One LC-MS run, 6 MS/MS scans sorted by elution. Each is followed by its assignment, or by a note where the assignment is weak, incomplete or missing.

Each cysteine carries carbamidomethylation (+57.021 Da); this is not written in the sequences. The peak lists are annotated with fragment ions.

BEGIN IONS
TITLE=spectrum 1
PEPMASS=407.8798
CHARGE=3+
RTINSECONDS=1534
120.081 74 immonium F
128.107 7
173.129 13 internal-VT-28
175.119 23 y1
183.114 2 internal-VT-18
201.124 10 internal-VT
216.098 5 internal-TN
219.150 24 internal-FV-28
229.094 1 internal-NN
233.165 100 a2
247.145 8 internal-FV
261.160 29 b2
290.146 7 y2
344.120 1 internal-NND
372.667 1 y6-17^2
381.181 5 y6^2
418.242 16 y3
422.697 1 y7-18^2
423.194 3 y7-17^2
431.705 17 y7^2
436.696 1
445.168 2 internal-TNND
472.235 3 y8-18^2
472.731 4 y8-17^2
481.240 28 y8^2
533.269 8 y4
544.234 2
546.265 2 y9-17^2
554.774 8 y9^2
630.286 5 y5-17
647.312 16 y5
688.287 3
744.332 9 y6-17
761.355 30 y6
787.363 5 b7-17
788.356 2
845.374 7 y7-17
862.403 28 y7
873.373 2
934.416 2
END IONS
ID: LFVTNNDKDR (99%)
Elemental formula: C52H84N16O18
Error: +2.1 ppm
Protein: DNA-dependent metalloprotease SPRTN (SPRTN, Q9H040)
Location: 118-127

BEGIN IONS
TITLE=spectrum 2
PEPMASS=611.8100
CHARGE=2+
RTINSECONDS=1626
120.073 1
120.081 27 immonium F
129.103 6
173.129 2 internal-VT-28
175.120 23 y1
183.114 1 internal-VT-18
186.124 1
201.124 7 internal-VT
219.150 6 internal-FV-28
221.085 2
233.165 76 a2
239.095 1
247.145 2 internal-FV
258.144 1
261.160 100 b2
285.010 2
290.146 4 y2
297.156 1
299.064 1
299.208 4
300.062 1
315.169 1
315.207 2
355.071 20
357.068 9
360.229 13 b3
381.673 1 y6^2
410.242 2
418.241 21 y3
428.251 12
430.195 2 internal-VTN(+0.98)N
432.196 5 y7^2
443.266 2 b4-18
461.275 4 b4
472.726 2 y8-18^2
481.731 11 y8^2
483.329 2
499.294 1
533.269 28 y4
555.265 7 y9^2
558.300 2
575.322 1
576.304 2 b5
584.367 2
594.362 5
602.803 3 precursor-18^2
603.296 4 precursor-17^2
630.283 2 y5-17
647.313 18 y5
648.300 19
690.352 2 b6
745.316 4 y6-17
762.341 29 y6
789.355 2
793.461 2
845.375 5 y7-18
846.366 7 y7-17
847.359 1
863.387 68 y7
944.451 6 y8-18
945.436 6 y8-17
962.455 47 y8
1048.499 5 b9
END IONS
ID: LFVTN(+0.98)NDKDR (70%) or LFVTNN(+0.98)DKDR (30%)
Protein: DNA-dependent metalloprotease SPRTN (SPRTN, Q9H040)
Location: 118-127

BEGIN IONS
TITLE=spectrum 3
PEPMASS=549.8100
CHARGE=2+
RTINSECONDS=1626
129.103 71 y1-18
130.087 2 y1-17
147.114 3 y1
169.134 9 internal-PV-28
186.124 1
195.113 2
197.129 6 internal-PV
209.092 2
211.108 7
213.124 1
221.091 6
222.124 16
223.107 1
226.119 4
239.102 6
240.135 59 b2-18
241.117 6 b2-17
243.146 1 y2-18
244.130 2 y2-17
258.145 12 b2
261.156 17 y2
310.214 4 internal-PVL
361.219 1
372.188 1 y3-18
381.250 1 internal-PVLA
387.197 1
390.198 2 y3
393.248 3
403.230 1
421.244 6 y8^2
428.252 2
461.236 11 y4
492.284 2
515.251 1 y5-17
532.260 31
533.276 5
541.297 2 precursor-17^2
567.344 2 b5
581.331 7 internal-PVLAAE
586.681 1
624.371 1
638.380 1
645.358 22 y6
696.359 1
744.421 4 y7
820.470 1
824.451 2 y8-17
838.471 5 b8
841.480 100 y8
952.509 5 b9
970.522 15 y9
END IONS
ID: KEPVLAAENK (90%)
Elemental formula: C48H83N13O16
Error: -2.4 ppm
Protein: DNA-dependent metalloprotease SPRTN (SPRTN, Q9H040)
Location: 230-239

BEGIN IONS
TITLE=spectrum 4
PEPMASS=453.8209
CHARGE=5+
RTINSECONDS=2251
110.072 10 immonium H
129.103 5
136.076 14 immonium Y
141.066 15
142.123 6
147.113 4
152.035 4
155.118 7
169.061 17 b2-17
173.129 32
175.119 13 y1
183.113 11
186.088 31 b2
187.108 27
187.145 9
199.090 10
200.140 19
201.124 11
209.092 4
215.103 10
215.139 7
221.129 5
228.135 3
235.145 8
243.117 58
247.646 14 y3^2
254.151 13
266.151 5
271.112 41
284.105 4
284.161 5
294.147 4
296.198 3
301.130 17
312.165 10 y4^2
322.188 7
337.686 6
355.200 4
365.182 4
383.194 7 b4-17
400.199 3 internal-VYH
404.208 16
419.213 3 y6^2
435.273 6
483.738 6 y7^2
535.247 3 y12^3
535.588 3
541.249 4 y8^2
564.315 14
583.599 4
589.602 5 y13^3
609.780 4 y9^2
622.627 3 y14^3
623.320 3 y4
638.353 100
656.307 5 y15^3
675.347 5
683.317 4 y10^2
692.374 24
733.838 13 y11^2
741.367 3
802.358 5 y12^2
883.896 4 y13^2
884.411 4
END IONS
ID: ANITVYHTFHDEVDEYRR (99%)
Elemental formula: C100H145N29O32
Error: +3.1 ppm
Protein: DNA-dependent metalloprotease SPRTN (SPRTN, Q9H040)
Location: 147-164

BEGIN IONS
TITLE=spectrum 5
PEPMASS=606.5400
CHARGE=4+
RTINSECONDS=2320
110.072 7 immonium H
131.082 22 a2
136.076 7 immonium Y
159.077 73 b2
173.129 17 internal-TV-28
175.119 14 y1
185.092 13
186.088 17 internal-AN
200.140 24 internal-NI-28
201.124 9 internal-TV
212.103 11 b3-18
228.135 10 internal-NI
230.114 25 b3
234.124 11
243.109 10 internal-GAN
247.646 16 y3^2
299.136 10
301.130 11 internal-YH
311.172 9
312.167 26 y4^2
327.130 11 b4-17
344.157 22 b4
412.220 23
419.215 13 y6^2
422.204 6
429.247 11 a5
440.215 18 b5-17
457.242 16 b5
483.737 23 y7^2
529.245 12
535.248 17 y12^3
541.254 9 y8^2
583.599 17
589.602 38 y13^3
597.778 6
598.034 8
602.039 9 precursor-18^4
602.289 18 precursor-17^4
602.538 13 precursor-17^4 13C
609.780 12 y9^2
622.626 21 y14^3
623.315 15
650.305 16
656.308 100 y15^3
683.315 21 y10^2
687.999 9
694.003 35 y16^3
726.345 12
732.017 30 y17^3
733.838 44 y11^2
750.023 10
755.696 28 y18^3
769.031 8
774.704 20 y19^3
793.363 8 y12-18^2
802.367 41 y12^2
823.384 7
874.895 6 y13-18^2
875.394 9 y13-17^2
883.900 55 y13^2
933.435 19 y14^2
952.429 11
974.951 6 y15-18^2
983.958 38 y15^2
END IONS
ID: TGANITVYHTFHDEVDEYRR (99%)
Elemental formula: C106H155N31O35
Error: +0.3 ppm
Protein: DNA-dependent metalloprotease SPRTN (SPRTN, Q9H040)
Location: 145-164

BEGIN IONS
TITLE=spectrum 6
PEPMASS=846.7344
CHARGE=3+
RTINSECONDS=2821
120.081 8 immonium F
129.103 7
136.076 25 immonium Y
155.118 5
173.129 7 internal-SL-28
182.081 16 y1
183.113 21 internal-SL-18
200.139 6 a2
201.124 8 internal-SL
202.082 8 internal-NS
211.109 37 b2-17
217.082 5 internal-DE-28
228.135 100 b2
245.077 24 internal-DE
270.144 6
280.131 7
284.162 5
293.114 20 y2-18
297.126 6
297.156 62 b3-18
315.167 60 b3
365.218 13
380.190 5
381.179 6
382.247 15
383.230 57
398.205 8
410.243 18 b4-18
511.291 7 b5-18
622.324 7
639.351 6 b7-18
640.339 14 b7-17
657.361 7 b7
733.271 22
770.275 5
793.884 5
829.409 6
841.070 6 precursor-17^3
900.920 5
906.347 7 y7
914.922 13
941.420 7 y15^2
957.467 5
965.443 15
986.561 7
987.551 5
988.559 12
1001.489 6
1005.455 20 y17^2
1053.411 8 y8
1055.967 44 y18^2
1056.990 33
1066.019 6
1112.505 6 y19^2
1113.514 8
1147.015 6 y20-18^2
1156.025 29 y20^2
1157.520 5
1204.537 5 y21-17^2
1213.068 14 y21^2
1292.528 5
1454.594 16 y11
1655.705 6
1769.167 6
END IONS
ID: INSLTGANITVYHTFHDEVDEY (90%)
Elemental formula: C113H164N28O39
Error: +4.1 ppm
Protein: DNA-dependent metalloprotease SPRTN (SPRTN, Q9H040)
Location: 141-162

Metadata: The sample derives from Homo sapiens. Tandem mass spectra were obtained by HCD.